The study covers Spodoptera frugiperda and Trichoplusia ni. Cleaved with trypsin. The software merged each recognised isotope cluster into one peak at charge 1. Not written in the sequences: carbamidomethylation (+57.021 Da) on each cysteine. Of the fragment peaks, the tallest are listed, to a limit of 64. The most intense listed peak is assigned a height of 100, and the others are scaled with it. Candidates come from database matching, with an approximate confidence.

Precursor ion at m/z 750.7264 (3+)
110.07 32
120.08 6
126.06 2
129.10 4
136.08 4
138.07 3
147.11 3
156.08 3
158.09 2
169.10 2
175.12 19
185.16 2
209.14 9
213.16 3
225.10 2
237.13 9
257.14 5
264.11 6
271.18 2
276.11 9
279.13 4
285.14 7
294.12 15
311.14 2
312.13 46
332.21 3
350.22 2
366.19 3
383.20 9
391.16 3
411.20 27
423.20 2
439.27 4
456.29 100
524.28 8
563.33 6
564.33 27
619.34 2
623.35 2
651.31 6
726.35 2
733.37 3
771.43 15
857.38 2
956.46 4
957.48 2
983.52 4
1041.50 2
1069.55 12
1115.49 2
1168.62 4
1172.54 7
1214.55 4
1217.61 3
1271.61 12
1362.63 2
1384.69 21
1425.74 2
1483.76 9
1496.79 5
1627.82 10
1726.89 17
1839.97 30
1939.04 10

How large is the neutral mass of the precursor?
Taking the proton mass 1.00728 off the m/z and then multiplying by 3 gives 2249.157 Da.

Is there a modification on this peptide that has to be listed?
Yes. Modification(s): deamidation on N14.

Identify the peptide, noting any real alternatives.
{"SSHVIVMAATNRPN(deam)SIDPALR": "confident"}

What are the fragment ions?
175.12 = y1 +R; 456.29 = y4 +PAL; 771.43 = y7 +SID; 983.52 = y9 +PN(deam); 1425.74 = y13; 1496.79 = y14 +A; 1627.82 = y15 +M; 1726.89 = y16 +V; 1839.97 = y17 +I; 1939.04 = y18 +V; 312.13 = b3 +SSH; 411.20 = b4 +V; 524.28 = b5 +I; 623.35 = b6 +V; 158.09 = y1-NH3; 271.18 = y2-NH3; 439.27 = y4-NH3; 294.12 = b3-H2O; 383.20 = a4; 169.10 = int. PA; 185.16 = int. VI-CO; 209.14 = int. HV-CO; 213.16 = int. VI; 225.10 = int. SH; 237.13 = int. HV; 350.22 = int. HVI; 110.07 = imm. H

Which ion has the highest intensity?
What appears at m/z 456.29 is y4, namely the last 4 residues (PALR), charge 1+.

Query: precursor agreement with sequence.
Theoretical m/z 750.7268; mass error -0.6 ppm.

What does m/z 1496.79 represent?
The peak at m/z 1496.79 belongs to y14, i.e. the last 14 residues (AATNRPNSIDPALR), charge 1+.